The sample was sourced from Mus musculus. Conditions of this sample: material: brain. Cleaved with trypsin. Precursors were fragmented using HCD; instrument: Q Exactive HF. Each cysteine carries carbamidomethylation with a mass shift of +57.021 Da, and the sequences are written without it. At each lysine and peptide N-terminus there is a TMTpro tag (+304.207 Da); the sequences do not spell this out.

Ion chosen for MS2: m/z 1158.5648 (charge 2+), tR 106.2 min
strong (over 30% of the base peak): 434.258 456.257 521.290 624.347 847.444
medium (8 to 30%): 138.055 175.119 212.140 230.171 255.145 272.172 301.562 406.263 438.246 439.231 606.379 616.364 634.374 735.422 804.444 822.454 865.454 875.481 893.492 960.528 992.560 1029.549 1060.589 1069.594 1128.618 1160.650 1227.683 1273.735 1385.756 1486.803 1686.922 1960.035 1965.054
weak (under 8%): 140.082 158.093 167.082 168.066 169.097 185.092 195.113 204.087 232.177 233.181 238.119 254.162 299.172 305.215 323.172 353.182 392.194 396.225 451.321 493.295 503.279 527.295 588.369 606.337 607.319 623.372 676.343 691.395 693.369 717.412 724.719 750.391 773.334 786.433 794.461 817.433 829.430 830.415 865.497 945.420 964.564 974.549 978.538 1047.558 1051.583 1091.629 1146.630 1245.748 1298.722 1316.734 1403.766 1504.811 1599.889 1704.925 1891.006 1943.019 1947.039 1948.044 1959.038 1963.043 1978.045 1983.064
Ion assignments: y1-NH3 (158.09); internal PS-H2O (167.08); internal PA (169.10); y1 (175.12); internal PS (185.09); y2-H2O (254.16); y2-NH3 (255.15); y2 (272.17); cleaved tag (305.22); internal PAPS (353.18); a1 (406.26); b1 (434.26); y4-H2O (438.25); y4-NH3 (439.23); y4 (456.26); a2 (493.30); b2-H2O (503.28); b2 (521.29); y5 (527.30); y6-H2O (606.34); a3 (606.38); y6-NH3 (607.32); b3-H2O (616.36); y6 (624.35); b3 (634.37); y7-H3PO4 (693.37); b4-H2O (717.41); b4 (735.42); y8-H3PO4 (750.39); y7-H2O (773.33); a5 (794.46); b5-H2O (804.44); b5 (822.45); y9-H3PO4 (847.44); a6 (865.50); b6-H2O (875.48); b6 (893.49); y9 (945.42); y10-H3PO4 (960.53); a7 (964.56); b7-H2O (974.55); b7 (992.56); b8 (1091.63); b9-H3PO4 (1160.65); b10-H3PO4 (1273.74)
Call: ESITSAVVS(+79.97)LPGS(+79.97)PAPSPR
Reliability: high, 99%
Also possible: none close
Modified residues: phosphorylation on S9 and phosphorylation on S13
Mass error: +0.6 ppm
Intensity explained: 66%
Cleavages seen: 14 of 18
Organism: Mus musculus
Observed mass: 2315.115 Da
Order not fixed by the main ion series: S9-L10, P11-S13, P16-S17